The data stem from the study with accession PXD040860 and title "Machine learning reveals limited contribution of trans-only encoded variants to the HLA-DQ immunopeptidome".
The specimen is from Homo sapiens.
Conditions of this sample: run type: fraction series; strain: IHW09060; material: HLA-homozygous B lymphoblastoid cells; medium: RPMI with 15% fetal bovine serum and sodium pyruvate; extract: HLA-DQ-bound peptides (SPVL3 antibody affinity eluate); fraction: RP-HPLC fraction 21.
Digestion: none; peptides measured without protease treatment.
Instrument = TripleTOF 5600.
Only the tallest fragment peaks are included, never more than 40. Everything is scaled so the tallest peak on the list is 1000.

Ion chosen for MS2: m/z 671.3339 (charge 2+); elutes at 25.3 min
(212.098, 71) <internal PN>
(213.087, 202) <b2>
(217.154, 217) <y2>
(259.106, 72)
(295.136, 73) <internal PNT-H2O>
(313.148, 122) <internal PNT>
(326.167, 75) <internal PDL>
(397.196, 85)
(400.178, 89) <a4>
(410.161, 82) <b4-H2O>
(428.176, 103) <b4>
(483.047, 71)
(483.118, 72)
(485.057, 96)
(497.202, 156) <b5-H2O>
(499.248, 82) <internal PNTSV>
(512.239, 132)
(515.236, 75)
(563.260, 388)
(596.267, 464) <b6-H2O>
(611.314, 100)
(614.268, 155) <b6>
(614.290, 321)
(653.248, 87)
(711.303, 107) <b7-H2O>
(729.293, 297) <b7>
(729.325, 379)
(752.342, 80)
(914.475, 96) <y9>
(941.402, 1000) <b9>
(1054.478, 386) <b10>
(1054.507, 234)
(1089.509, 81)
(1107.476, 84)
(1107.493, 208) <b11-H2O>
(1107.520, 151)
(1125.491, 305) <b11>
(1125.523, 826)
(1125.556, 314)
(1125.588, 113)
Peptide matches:
- DPNTSVDPDLAVV (near certain, 99%)
Calculated monoisotopic mass: 1340.6460 Da
Error: +5.4 ppm
Matched intensity: 53%
Bond coverage: 7 of 12
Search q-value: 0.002
Protein's organism: Homo sapiens
Observed mass: 1340.653 Da
Order not shown by the fragments: D1-P2, N3-T4, S5-V6, P8-D9